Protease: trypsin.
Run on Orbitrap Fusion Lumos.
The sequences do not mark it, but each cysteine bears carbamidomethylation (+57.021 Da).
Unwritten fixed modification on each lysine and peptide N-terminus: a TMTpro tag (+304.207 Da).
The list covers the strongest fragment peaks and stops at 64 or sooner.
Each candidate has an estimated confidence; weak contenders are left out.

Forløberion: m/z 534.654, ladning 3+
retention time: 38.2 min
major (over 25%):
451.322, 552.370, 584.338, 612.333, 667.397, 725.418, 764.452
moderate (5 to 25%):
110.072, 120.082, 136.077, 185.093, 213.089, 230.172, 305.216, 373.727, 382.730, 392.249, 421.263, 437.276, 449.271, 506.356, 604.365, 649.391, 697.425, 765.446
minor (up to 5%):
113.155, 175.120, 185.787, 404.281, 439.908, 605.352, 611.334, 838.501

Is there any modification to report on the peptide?
Negative.

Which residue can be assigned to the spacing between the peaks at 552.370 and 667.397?
The match is aspartate (D): gap 115.027, residue mass 115.027.

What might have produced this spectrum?
1) SGYLLPDTK | near certain, 99%

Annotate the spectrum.
612.333 b3, 725.418 b4, 584.338 a3, 667.397 y3, 552.370 y2, 451.322 y1, 764.452 y4, 213.089 internal PD, 449.271 b2, 697.425 a4, 305.216 whole tag, 136.077 imm(Y), 185.093 internal PD-CO, 382.730 y4++, 649.391 y3-H2O, 392.249 b1, 373.727 y4-H2O++, 838.501 b5

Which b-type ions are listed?
b1, b2, b3, b4 and b5.

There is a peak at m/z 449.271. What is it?
The peak at m/z 449.271 comes from b2, that is, the first 2 residues (SG), charge 1+.

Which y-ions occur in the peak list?
y1, y2, y3 and y4.